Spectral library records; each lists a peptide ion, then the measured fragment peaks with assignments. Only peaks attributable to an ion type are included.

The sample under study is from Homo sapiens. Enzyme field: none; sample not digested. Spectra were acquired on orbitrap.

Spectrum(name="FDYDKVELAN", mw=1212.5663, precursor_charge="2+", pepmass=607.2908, msms=[(84.0816, 153, "imm K-NH3"), (86.0972, 392, "imm L/I"), (87.0561, 126, "imm N"), (120.0812, 870, "imm F"), (133.0611, 1000, "y1"), (136.0760, 216, "imm Y"), (185.1290, 148, "int(LA)"), (187.0721, 133, "y2-NH3"), (204.0983, 254, "y2"), (229.1198, 35, "int(VE)"), (235.1081, 284, "a2"), (243.1343, 19, "int(EL)"), (263.1028, 350, "b2"), (279.0992, 17, "int(DY)"), (317.1830, 20, "y3"), (342.2033, 21, "int(VEL)"), (407.1928, 23, "int(YDK)"), (426.1664, 18, "b3"), (506.2616, 29, "int(YDKV)"), (541.1945, 64, "b4"), (656.3619, 73, "y6-NH3"), (669.2897, 30, "b5"), (750.3432, 98, "b6-H2O"), (768.3571, 98, "b6"), (788.4193, 62, "y7"), (897.3997, 252, "b7"), (934.4568, 122, "y8-NH3"), (951.4794, 177, "y8"), (1010.4827, 146, "b8"), (1066.5114, 33, "y9")])
Confidence: very strong